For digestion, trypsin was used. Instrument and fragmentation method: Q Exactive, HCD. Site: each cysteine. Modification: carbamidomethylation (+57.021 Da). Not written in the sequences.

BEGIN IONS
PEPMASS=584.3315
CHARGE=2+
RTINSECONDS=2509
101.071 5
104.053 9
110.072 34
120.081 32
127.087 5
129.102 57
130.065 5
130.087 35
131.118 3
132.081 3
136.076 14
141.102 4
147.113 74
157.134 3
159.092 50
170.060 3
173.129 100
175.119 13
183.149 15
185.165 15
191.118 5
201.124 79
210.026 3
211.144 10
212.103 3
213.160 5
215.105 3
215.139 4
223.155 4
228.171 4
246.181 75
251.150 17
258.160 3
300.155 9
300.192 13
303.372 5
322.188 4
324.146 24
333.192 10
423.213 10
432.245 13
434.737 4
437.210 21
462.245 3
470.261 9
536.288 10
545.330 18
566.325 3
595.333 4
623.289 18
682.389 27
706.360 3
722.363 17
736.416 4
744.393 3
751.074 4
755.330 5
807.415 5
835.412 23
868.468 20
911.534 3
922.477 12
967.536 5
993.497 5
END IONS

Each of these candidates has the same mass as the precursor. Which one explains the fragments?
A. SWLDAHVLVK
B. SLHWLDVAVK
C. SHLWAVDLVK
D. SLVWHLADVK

D

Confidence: 99%
Assigned peaks: 110.072 [Imm-H], 129.102 [y1-H2O], 130.087 [y1-NH3], 147.113 [y1], 159.092 [Imm-W], 173.129 [a2], 185.165 [internal LV-CO], 201.124 [b2], 213.160 [internal LV], 215.105 [internal DV], 223.155 [internal HL-CO], 228.171 [y2-H2O], 246.181 [y2], 251.150 [internal HL], 300.155 [internal LAD], 300.192 [b3], 322.188 [internal HLA], 324.146 [internal WH], 423.213 [internal VWH], 432.245 [y4], 434.737 [y7²⁺], 545.330 [y5], 682.389 [y6], 736.416 [b6], 868.468 [y7], 922.477 [b8], 967.536 [y8]